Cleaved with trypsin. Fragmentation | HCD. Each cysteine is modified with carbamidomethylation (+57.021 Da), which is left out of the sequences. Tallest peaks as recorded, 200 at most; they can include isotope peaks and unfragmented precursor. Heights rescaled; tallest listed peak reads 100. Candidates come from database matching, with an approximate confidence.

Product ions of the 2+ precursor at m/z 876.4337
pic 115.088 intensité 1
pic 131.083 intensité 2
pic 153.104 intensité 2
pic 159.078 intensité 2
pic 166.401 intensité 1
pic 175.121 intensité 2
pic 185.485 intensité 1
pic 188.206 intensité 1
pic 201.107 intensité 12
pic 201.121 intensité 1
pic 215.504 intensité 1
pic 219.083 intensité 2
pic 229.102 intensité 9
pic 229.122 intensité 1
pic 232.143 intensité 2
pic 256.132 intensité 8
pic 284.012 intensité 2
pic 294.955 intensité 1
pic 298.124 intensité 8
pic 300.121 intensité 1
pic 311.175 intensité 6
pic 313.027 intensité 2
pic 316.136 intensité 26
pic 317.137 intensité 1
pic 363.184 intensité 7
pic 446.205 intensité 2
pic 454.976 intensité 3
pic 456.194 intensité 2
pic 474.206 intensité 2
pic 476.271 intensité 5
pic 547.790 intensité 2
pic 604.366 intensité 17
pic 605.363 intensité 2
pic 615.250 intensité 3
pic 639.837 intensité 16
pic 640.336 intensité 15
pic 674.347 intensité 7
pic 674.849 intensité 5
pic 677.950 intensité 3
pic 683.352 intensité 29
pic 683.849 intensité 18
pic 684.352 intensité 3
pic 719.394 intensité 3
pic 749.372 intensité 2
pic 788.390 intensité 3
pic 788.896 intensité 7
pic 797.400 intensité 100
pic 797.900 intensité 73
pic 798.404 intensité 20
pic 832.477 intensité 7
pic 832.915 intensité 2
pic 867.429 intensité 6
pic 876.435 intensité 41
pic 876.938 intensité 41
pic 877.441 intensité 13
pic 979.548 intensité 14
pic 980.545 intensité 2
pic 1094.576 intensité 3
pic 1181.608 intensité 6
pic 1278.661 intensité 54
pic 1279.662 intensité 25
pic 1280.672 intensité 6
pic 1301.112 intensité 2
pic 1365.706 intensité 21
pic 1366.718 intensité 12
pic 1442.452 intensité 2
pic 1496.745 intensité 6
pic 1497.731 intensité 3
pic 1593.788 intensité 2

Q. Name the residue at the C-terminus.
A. R, arginine.

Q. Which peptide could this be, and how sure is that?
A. SAPMSPSDFLDKLMGR [99%]

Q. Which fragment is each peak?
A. y1 at 175.121; y2 at 232.143; y3 at 363.184; y4 at 476.271; y5 at 604.366; y6 at 719.394; y7 at 832.477; y8 at 979.548; y9 at 1094.576; y9²⁺ at 547.790; y10 at 1181.608; y11 at 1278.661; y11²⁺ at 639.837; y12 at 1365.706; y12²⁺ at 683.352; y13 at 1496.745; y14 at 1593.788; y14²⁺ at 797.400; y15²⁺ at 832.915; b2 at 159.078; b3 at 256.132; b5 at 474.206; y12-H2O²⁺ at 674.347; y14-H2O²⁺ at 788.390; b5-H2O at 456.194; a2 at 131.083; precursor-H2O²⁺ at 867.429; precursor²⁺ at 876.435; int(PM-CO) at 201.107; int(MS) at 219.083; int(PM) at 229.102; int(LD) at 229.122; int(PMS-H2O) at 298.124; int(PSD) at 300.121; int(PMS) at 316.136; int(PMSPSD) at 615.250; int(PMS) iso1 at 317.137; y11²⁺ iso1 at 640.336; y12-H2O²⁺ iso1 at 674.849; y12²⁺ iso1 at 683.849; y12²⁺ iso2 at 684.352; y14²⁺ iso1 at 797.900; y14²⁺ iso2 at 798.404; precursor²⁺ iso1 at 876.938; precursor²⁺ iso2 at 877.441; y8 iso1 at 980.545; y11 iso1 at 1279.662; y11 iso2 at 1280.672; y12 iso1 at 1366.718

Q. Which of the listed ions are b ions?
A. b2, b3 and b5.

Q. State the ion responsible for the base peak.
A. Ion y14²⁺ is the peak at m/z 797.400: the last 14 residues (PMSPSDFLDKLMGR), charge 2+.

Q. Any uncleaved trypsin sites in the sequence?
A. 1, C-terminal to K12.